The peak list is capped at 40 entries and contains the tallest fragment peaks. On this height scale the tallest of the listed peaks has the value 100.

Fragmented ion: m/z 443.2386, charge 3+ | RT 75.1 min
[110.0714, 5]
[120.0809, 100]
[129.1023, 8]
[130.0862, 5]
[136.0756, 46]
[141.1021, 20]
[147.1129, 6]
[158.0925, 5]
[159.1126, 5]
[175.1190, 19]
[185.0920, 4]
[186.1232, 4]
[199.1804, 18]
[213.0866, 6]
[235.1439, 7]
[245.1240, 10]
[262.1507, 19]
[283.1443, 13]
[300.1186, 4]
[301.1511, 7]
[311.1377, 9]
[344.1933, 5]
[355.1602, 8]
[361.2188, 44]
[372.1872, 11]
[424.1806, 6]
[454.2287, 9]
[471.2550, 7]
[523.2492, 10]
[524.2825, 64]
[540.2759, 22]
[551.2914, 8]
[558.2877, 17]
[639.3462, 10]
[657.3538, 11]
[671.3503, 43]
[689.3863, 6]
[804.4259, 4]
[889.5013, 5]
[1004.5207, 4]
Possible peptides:
  (cam)-KDAVSVFYVSR [50%]
  K(cam)DAVSVFYVSR [35%]
  KD(cam)AVSVFYVSR [5%]
Same sequence; the site is what is uncertain.
Protein: Long-chain fatty acid transport protein 2 (Slc27a2, O35488); Protein's organism: Mus musculus; Precursor neutral mass: 1326.694 Da
Interpreted peaks for the first candidate:
m/z 120.0809: F immonium
m/z 136.0756: Y immonium
m/z 158.0925: y1-NH3+
m/z 175.1190: y1+
m/z 186.1232: b1+
m/z 245.1240: y2-NH3+
m/z 262.1507: y2+
m/z 283.1443: internal FY-CO
m/z 301.1511: b2+
m/z 311.1377: internal FY
m/z 344.1933: a3+
m/z 355.1602: b3-NH3+
m/z 361.2188: y3+
m/z 372.1872: b3+
m/z 454.2287: b4-NH3+
m/z 471.2550: b4+
m/z 524.2825: y4+
m/z 540.2759: b5-H2O+
m/z 558.2877: b5+
m/z 639.3462: b6-H2O+
m/z 657.3538: b6+
m/z 671.3503: y5+
m/z 804.4259: b7+

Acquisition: Taxonomy: Mus musculus. Sample details: genotype: wild type; material: kidney; extract: integral membrane fraction (carbonate-extracted); time: adult. The peptides result from digestion with trypsin.